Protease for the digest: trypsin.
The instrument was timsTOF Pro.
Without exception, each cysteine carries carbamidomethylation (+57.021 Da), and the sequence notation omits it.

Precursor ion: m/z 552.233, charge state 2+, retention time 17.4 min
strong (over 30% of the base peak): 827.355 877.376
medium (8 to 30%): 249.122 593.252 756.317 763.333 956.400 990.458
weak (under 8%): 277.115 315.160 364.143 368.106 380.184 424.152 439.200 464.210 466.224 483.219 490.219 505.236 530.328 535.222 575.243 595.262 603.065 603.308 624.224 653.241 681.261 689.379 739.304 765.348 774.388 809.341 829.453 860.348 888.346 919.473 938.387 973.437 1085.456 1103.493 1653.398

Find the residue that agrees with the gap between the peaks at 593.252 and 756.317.
The gap is 163.065, which matches tyrosine (Y), residue mass 163.063.

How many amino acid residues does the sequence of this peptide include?
9 amino acid residues.

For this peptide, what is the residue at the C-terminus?
It is lysine (K).

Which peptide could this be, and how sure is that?
FEAYEMEGK (99%)

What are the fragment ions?
* 249.122 = a2
* 277.115 = b2
* 315.160 = y3-H2O
* 424.152 = int YEM
* 464.210 = y4
* 575.243 = y5-H2O
* 593.252 = y5
* 739.304 = y6-NH3
* 756.317 = y6
* 809.341 = y7-H2O
* 827.355 = y7
* 938.387 = y8-H2O
* 956.400 = y8

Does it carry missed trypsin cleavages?
The peptide contains none.